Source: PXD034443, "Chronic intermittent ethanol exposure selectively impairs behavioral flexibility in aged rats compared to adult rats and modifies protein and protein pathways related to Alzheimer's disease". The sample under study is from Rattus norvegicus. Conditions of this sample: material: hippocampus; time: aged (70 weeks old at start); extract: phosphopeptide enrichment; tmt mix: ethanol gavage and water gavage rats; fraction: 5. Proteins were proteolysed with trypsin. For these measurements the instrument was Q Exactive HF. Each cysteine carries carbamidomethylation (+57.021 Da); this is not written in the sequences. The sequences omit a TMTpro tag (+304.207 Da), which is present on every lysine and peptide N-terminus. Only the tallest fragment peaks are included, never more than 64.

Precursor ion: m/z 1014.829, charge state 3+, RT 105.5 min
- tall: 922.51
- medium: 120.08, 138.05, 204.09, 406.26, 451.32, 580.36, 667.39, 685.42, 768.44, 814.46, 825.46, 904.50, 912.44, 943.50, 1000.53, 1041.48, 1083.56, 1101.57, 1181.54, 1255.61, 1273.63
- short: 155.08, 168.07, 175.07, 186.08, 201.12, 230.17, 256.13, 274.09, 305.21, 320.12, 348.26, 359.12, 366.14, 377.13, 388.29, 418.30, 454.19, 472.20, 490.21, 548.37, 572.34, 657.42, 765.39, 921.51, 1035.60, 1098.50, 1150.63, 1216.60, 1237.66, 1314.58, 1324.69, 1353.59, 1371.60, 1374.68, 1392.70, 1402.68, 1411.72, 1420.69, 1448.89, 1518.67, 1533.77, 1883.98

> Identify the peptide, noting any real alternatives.
TPS(+79.97)LEEGTDGFISSSDIPGTSEK, fairly high

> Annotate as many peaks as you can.
y1 (451.32); y2 (580.36); y3 (667.39); y4 (768.44); y5 (825.46); y6 (922.51); y7 (1035.60); y8 (1150.63); y9 (1237.66); y10 (1324.69); y11 (1411.72); b1 (406.26); b5 (912.44); b6 (1041.48); b7 (1098.50); b9 (1314.58); b10 (1371.60); b11 (1518.67); y6-H2O (904.50); b3-H3PO4 (572.34); b4-H3PO4 (685.42); b4-H2O (765.39); b5-H3PO4 (814.46); b6-H3PO4 (943.50); b7-H3PO4 (1000.53); b8-H3PO4 (1101.57); b8-H2O (1181.54); b9-H3PO4 (1216.60); b10-H3PO4 (1273.63); b10-H2O (1353.59); b11-H3PO4 (1420.69); b12-H3PO4 (1533.77); internal-PG (155.08); internal-SS (175.07); internal-IS (201.12); internal-PGT (256.13); internal-DGF (320.12); internal-SSSD (377.13); internal-PGTSE (472.20); imm F (120.08); tag ion (305.21)

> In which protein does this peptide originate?
Solute carrier family 43, member 1 (Slc43a1, A0A8I6A4J7), residues 307 to 329.

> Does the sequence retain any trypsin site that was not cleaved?
Missed sites: 0.

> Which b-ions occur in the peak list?
b1, b5, b6, b7, b9, b10 and b11.